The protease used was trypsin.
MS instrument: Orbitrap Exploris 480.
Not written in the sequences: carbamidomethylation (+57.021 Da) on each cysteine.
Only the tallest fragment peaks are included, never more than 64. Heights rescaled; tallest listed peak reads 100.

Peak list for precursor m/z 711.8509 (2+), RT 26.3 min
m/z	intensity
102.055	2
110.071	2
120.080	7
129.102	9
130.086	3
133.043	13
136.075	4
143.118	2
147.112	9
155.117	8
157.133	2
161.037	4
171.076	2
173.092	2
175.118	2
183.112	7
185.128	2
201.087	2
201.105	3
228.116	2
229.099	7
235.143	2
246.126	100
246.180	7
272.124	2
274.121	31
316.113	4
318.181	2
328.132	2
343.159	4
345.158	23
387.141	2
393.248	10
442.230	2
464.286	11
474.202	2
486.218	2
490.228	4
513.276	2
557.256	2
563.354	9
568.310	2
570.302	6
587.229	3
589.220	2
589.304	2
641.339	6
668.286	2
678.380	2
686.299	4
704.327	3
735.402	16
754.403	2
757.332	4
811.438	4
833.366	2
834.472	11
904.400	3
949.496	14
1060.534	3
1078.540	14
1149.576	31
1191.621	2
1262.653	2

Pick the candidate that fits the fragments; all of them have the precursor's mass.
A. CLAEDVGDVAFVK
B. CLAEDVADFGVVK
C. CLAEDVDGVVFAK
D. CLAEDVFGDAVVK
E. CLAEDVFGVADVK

A, which is CLAEDVGDVAFVK. In terms of matched b and y ions, the counts are 15 for A, 12 for B, 13 for C, 12 for D and 12 for E.

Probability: 0.99
Peak annotations:
| m/z | ion |
|---|---|
| 102.055 | immonium E |
| 120.080 | immonium F |
| 129.102 | y1-H2O |
| 130.086 | y1-NH3 |
| 133.043 | a1 |
| 147.112 | y1 |
| 157.133 | int. LA-CO |
| 173.092 | int. AE-CO |
| 185.128 | int. LA |
| 201.087 | int. AE |
| 246.126 | a2 |
| 246.180 | y2 |
| 272.124 | int. DVG |
| 274.121 | b2 |
| 316.113 | int. AED |
| 318.181 | int. VAF |
| 343.159 | int. GDVA |
| 345.158 | b3 |
| 393.248 | y3 |
| 464.286 | y4 |
| 474.202 | b4 |
| 563.354 | y5 |
| 678.380 | y6 |
| 735.402 | y7 |
| 834.472 | y8 |
| 949.496 | y9 |
| 1060.534 | y10-H2O |
| 1078.540 | y10 |
| 1149.576 | y11 |
| 1262.653 | y12 |